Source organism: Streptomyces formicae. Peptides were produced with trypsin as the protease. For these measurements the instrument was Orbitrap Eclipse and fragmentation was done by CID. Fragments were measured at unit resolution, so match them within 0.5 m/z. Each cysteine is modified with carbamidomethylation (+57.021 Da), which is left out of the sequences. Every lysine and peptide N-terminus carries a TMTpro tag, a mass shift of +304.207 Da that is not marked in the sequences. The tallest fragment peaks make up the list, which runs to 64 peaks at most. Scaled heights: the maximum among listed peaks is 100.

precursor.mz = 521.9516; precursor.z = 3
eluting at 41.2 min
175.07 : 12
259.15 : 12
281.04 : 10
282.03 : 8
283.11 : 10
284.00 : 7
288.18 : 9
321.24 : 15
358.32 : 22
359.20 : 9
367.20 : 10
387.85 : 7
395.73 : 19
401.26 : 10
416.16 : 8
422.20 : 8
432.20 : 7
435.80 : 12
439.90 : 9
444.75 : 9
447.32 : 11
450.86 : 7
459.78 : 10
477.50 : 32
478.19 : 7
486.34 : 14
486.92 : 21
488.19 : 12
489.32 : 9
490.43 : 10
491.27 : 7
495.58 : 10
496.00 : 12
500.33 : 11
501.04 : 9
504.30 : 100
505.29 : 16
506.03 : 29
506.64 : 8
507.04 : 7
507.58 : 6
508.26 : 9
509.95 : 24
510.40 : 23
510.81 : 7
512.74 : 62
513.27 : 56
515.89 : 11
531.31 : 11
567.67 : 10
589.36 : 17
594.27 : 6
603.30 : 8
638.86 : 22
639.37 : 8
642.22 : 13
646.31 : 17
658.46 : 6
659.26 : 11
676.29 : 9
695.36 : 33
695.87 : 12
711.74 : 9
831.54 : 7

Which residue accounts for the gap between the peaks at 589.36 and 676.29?
Gap: 86.93 | Match: serine (S) | Residue mass: 87.03

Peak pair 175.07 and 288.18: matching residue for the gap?
The residue mass of leucine or isoleucine (L/I) is 113.08, which matches the gap of 113.11.

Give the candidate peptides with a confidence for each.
{"AAAASGGQDTAAIR": 0.99}

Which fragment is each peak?
175.07 [y1]; 288.18 [y2]; 387.85 [y7++]; 395.73 [b7++]; 416.16 [y8++]; 444.75 [y9++]; 447.32 [b2]; 450.86 [b8-H2O++]; 459.78 [b8++]; 488.19 [y10++]; 500.33 [b3-H2O]; 513.27 [y5-H2O]; 531.31 [y5]; 567.67 [b10++]; 589.36 [b4]; 594.27 [b11-H2O++]; 603.30 [b11++]; 638.86 [b12++]; 646.31 [y6]; 658.46 [b5-H2O]; 676.29 [b5]; 695.36 [b13++]; 831.54 [y8]